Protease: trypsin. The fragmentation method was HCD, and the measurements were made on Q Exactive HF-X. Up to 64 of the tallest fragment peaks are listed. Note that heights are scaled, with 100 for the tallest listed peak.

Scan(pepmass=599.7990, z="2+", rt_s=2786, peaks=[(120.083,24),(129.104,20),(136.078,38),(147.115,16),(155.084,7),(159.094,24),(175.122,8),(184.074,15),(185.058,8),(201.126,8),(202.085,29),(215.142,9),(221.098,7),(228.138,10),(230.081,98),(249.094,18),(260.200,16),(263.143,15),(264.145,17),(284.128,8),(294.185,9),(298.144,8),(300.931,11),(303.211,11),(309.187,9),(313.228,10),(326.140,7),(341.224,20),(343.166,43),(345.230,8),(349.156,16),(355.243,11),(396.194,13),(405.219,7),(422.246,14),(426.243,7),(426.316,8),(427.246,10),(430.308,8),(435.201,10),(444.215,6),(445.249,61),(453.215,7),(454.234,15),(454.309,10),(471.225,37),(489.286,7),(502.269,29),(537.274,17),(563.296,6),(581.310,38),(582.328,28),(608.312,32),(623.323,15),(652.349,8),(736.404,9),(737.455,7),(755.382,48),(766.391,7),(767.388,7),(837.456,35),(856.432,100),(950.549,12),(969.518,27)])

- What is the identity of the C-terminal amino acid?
  K, that is, lysine.

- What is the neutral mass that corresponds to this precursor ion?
  Result 1197.583 Da; calc: (m/z − 1.00728) × 2.

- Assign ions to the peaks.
  120.083 (F immonium), 129.104 (y1-H2O), 147.115 (y1), 202.085 (a2), 230.081 (b2), 294.185 (y2), 326.140 (b3-NH3), 343.166 (b3), 405.219 (y3-NH3), 422.246 (y3), 444.215 (b4), 537.274 (y4), 608.312 (y5), 755.382 (y6), 856.432 (y7), 969.518 (y8)

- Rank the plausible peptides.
  NDITFADQFK
Chance of being right: 99%
Apparently also in the isolation window: M(ox)TITIYDVAR/2 at m/z 599.82, with 175.122 (y1), 249.094 (b2), 345.230 (y3), 623.323 (y5), 736.404 (y6), 837.456 (y7), 950.549 (y8)